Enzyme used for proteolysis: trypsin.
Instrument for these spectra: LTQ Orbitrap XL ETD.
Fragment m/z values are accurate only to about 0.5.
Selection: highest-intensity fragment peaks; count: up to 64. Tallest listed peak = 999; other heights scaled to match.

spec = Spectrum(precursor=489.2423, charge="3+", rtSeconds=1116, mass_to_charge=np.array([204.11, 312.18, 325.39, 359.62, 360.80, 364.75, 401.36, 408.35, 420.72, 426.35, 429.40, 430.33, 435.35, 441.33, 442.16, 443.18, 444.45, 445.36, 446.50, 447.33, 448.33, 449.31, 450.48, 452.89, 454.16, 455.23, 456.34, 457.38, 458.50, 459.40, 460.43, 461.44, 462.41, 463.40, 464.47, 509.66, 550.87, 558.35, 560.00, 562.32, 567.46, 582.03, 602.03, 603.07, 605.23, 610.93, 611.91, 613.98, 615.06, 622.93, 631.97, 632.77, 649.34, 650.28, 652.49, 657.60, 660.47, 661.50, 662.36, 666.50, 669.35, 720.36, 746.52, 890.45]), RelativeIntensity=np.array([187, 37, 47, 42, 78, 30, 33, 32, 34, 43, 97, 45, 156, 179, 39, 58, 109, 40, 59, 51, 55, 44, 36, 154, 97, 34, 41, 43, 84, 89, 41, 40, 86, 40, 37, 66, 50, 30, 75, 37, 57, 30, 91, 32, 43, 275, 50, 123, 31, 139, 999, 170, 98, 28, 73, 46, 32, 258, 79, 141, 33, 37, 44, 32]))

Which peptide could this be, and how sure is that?
GSTSDKGLASDKDGK
Conf.: 99%
Lower-ranked matches: -

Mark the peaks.
204.11 (y_2), 562.32 (y_5), 649.34 (y_6), 720.36 (y_7), 360.80 (y_7++), 890.45 (y_9), 567.46 (y_11++), 610.93 (y_12++), 661.50 (y_13++), 441.33 (y_13+++), 746.52 (b_8), 452.89 (b_10++), 631.97 (b_13++), 602.03 (y_12-H2O++), 622.93 (b_13-H2O++), 650.28 (y_6 isotope)

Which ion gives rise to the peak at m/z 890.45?
Assignment for m/z 890.45: y_9, i.e. the last 9 residues (GLASDKDGK), charge 1+.

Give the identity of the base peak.
m/z: 631.97 | Ion: b_13++ | Description: the first 13 residues (GSTSDKGLASDKD), charge 2+